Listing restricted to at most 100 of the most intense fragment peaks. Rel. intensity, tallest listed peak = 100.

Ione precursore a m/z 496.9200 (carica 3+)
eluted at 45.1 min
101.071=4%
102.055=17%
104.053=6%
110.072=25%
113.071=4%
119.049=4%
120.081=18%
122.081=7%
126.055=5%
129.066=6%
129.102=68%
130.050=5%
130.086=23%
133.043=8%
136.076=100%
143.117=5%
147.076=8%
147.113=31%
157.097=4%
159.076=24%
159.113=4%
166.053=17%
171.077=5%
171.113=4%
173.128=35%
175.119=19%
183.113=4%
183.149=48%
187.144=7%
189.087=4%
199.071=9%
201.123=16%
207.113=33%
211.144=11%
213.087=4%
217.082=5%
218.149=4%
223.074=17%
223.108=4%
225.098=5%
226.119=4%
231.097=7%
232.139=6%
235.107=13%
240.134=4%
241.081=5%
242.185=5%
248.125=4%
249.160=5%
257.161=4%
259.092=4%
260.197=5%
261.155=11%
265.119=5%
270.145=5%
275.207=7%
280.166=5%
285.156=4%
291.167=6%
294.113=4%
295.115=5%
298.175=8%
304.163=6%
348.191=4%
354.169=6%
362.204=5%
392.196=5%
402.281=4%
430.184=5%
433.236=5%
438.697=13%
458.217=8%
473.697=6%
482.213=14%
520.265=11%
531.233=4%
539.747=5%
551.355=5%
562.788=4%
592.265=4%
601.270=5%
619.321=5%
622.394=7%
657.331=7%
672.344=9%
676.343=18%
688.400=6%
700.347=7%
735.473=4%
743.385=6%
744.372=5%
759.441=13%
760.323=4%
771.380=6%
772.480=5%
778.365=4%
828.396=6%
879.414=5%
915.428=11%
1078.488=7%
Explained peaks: imm(H) at 110.072, y1-H2O at 129.102, y1-NH3 at 130.086, imm(Y) at 136.076, y1 at 147.113, a2 at 183.149, y2-NH3 at 201.123, b2 at 211.144, y2 at 218.149, b3-H2O at 280.166, b3 at 298.175, y4 at 362.204, y5 at 433.236, y10++ at 458.217, y6 at 520.265, y11-NH3++ at 531.233, y11++ at 539.747, y7 at 657.331, y8 at 744.372, y10 at 915.428, y11 at 1078.488
Assignment: PLSLYGNSHSAGSAK
Confidence: 99%
Chemical formula: C64H101N19O22 | Theoretical neutral mass: 1487.7369 Da | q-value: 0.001 | Measured neutral mass: 1487.738 Da

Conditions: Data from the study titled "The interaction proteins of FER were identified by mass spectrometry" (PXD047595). The specimen is from Arabidopsis thaliana. The sample: genotype: FER-GFP transgenic; treatment: FER-GFP pull-down. Enzymatic digestion was performed using trypsin. The instrument was Q Exactive Plus, and the fragmentation method was HCD.